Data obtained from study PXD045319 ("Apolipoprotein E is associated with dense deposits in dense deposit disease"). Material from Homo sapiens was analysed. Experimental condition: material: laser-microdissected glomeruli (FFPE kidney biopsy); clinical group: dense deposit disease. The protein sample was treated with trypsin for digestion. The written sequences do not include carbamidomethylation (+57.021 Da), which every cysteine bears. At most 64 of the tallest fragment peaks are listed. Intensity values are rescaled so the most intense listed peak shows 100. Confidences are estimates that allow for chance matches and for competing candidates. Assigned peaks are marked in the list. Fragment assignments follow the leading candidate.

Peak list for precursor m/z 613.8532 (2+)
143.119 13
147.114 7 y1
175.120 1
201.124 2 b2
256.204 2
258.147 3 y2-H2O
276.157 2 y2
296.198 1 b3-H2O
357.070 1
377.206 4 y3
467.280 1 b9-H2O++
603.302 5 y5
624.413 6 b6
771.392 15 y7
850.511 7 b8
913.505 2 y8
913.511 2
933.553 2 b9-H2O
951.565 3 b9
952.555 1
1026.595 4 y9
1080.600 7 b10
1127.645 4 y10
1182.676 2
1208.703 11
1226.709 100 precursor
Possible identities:
* VTIK(me)PAPETEK, probability 0.90
Observed mass: 1225.692 Da
Order not shown by the fragments: P5-A6, P7-E8